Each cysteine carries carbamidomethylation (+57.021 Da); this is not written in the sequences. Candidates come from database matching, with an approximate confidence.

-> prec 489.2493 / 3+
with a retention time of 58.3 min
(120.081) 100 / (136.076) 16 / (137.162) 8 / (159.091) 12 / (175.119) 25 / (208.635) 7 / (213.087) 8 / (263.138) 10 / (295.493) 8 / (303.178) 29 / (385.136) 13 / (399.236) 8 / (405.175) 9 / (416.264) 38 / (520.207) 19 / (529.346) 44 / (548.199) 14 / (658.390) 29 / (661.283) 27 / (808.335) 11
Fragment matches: 175.119 -> y1 +R, 303.178 -> y2 +Q, 416.264 -> y3 +I, 208.635 -> y3++, 529.346 -> y4 +L, 658.390 -> y5 +E, 213.087 -> b2 +DP, 385.136 -> b4 +DG, 548.199 -> b5 +Y, 661.283 -> b6 +L, 399.236 -> y3-NH3, 520.207 -> a5, 120.081 -> immonium F, 136.076 -> immonium Y
Likeliest peptide: DPDGYLFELIQR 99%
Modified residues: none; Formula: C67H100N16O21; Calculated monoisotopic mass: 1464.7249 Da; Precursor mass error: +0.8 ppm; Source protein: Lactoylglutathione lyase (OLEA9_A017015, A0A8S0QBM2); Location: 137-148; Organism: Olea europaea; Precursor neutral mass: 1464.726 Da; Order not fixed by the main ion series: D1-P2, D3-G4

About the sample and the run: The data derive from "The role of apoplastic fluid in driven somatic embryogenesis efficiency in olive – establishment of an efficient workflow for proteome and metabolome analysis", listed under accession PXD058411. Sample origin: Olea europaea subsp. europaea. Sample conditions: strain: cultivar Galega vulgar, embryogenic line; material: conditioned culture medium (secretome). Digestion enzyme: trypsin. Instrument of acquisition: Orbitrap Exploris 240.